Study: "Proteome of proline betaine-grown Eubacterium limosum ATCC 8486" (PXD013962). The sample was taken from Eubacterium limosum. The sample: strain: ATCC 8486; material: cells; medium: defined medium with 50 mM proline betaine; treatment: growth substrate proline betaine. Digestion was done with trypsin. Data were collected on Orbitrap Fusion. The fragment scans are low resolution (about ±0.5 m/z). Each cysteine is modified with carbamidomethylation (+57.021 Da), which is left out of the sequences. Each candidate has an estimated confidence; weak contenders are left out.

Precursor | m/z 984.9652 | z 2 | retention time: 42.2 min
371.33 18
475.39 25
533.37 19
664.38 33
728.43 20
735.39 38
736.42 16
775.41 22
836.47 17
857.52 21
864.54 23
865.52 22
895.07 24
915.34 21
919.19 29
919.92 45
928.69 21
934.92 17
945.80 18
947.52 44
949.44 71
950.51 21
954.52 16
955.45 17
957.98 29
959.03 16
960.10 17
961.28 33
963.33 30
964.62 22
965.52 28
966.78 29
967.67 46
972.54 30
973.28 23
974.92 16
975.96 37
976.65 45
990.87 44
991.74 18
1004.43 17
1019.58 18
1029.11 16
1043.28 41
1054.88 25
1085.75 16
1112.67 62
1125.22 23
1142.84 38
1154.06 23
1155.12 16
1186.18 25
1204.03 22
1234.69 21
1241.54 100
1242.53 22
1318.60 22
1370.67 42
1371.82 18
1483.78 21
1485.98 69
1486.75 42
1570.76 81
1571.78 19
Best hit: MPGLSLEEFTEAMNMLR, probability 99%
Monoisotopic mass: 1967.9155 Da
Precursor mass error: +0.2 ppm
Bonds covered: 11 of 16
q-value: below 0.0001
Source protein: Uncharacterized protein (B2M23_14940, A0AAC9QW68)
Residues: 40-56
Protein's organism: Eubacterium limosum
Neutral mass: 1967.916 Da
Order not shown by the fragments: P2-L4, N14-R17
Assignments: 371.33 a4; 533.37 y4; 664.38 y5; 728.43 b7; 735.39 y6; 736.42 y6 13C; 857.52 b8; 864.54 y7; 919.92 y16²⁺; 965.52 y8; 975.96 precursor-H2O²⁺; 1004.43 b9; 1112.67 y9; 1234.69 b11; 1241.54 y10; 1242.53 y10 13C; 1370.67 y11; 1371.82 y11 13C; 1483.78 y12; 1570.76 y13; 1571.78 y13 13C